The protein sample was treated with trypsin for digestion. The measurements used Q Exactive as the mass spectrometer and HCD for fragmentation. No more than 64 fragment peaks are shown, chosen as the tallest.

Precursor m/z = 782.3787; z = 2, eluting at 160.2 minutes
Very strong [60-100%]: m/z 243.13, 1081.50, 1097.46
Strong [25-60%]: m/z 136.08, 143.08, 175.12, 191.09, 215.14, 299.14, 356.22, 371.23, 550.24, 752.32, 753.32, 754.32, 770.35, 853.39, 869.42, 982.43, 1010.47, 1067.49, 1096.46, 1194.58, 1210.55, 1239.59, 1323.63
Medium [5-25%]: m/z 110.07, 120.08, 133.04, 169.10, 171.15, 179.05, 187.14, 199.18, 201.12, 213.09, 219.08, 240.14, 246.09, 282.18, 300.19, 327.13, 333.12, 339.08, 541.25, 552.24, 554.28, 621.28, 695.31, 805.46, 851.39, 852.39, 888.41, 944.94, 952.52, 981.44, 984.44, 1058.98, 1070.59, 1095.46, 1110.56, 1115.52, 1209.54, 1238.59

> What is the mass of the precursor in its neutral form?
The m/z less the proton mass (1.00728), all multiplied by 2, is 1562.743 Da.

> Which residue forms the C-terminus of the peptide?
Arginine, written R.

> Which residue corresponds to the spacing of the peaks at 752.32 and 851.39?
The two peaks differ by 99.07; this matches valine (V), residue mass 99.07.

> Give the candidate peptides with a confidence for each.
1) IELLDEVMAGAC(+57.02)SR, probability 0.99

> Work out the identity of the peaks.
175.12 = y1; 550.24 = y5; 621.28 = y6; 752.32 = y7; 851.39 = y8; 1095.46 = y10; 243.13 = b2; 356.22 = b3; 215.14 = a2; 133.04 = Imm-C(cam)

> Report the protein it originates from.
D-lactate dehydrogenase (cytochrome) (LDHD, A0A8V1ABV3, Gallus gallus), residues 287 to 300.

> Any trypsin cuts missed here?
No missed sites.

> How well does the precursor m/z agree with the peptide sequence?
Error -0.3 ppm vs. calculated m/z 782.3789.

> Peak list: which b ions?
b2 and b3.